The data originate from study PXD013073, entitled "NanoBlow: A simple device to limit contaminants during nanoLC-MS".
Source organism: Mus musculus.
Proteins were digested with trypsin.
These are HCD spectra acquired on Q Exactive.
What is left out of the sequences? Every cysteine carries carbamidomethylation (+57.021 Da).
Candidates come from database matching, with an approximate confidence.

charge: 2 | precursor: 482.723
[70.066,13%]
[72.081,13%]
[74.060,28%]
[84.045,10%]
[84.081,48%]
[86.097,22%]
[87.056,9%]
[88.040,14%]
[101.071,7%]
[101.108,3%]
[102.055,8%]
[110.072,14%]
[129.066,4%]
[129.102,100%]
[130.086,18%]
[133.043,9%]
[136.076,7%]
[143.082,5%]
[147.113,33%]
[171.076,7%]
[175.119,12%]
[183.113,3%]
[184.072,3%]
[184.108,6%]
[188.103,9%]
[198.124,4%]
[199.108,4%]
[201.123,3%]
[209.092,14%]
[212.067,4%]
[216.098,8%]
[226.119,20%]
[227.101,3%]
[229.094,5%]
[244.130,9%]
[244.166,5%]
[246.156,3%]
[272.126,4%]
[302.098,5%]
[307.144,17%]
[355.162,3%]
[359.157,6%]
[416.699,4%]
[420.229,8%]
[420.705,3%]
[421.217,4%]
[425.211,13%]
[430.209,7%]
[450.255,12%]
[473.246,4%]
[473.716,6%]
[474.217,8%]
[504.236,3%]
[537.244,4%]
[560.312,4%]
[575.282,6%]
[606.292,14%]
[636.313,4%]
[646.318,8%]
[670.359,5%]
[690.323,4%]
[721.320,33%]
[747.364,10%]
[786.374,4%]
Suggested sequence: DKDGELCK
P(correct): 0.99
Mods: only the fixed ones; Formula: C38H65N11O16S; Monoisotopic mass: 963.4331 Da; Backbone bonds with an ion: 6 of 7
Marked peaks: 147.11 is y1; 307.14 is y2; 420.23 is y3; 606.29 is y5; 721.32 is y6; 425.21 is y7²⁺; 244.13 is b2; 359.16 is b3; 129.10 is y1-H2O; 130.09 is y1-NH3; 416.70 is y7-NH3²⁺; 226.12 is b2-H2O; 227.10 is b2-NH3; 88.04 is a1; 473.72 is precursor-H2O²⁺; 302.10 is int(DGE); 84.05 is imm. E-H2O; 84.08 is imm. K-NH3; 86.10 is imm. L/I; 101.11 is imm. K; 102.06 is imm. E; 133.04 is imm. C(cam)